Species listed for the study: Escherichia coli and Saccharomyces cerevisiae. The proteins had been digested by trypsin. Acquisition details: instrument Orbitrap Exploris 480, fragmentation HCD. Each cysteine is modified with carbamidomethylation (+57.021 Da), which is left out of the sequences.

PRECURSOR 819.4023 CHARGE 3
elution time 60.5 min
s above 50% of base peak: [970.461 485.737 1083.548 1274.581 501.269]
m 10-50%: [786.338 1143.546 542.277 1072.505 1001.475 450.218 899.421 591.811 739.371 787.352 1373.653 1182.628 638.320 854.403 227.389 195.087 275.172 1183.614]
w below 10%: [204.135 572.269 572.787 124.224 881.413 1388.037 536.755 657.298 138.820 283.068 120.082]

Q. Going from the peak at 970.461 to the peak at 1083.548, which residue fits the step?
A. Measured gap 113.087 versus residue mass 113.084: a match to leucine or isoleucine (L/I).

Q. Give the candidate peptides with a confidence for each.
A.
1. HGFTVDELALVMAAFDTHPEAGK - 0.99

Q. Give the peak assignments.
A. 120.082 immonium F, 195.087 b2, 204.135 y2, 275.172 y3, 450.218 b8++, 485.737 b9++, 501.269 y5, 536.755 y10++, 542.277 b5, 572.269 y11++, 591.811 b11++, 638.320 y6, 657.298 b6, 739.371 y7, 786.338 b7, 854.403 y8, 881.413 b8-H2O, 899.421 b8, 970.461 b9, 1001.475 y9, 1072.505 y10, 1083.548 b10, 1143.546 y11, 1182.628 b11, 1274.581 y12, 1373.653 y13